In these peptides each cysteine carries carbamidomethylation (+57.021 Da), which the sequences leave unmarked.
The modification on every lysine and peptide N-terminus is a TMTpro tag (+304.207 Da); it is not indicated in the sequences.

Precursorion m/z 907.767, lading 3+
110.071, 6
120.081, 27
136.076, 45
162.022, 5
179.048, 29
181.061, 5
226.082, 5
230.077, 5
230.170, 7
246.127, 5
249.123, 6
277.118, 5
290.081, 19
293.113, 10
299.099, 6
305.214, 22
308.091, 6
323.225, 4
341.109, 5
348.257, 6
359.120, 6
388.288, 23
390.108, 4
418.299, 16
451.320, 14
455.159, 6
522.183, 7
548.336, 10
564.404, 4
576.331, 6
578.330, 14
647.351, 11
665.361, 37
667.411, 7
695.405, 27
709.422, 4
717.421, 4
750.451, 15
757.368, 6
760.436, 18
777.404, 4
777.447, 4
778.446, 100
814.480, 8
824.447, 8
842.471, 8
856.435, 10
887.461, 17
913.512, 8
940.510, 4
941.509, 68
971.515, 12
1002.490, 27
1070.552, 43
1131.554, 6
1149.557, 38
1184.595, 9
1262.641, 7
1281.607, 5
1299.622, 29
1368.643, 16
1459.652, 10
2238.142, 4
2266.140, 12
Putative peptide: LCSLYENDCIFDKFEC - secure, 99%
Chemical formula: C107[13C]14H183N23[15N]4O37S3
Calculated mass: 2720.2781 Da
Bond coverage: 15 of 15
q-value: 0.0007
Precursor neutral mass: 2720.279 Da
Cleavage: one end was not made by the enzyme
Interpreted peaks:
179.048  y1
308.091  y2
455.159  y3
887.461  y4
1002.490  y5
1149.557  y6
1262.641  y7
418.299  b1
578.330  b2
665.361  b3
778.446  b4
941.509  b5
1070.552  b6
1184.595  b7
1299.622  b8
1459.652  b9
290.081  y2-H2O
1131.554  y6-H2O
647.351  b3-H2O
760.436  b4-H2O
1281.607  b8-H2O
750.451  a4
913.512  a5
230.077  internal ND
249.123  internal FE-CO
277.118  internal FE
293.113  internal YE
341.109  internal END-H2O
359.120  internal END
390.108  internal NDC
522.183  internal YEND
548.336  internal DK
695.405  internal FDK
709.422  internal KFE
824.447  internal DKFE
842.471  internal FDKF
120.081  imm. F
136.076  imm. Y
305.214  cleaved tag

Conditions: Species: Rattus norvegicus. The sample: material: hippocampus; time: aged (70 weeks old at start); tmt mix: ethanol gavage and water gavage rats; fraction: 2. Proteins were cut into peptides with trypsin. Run on Q Exactive HF.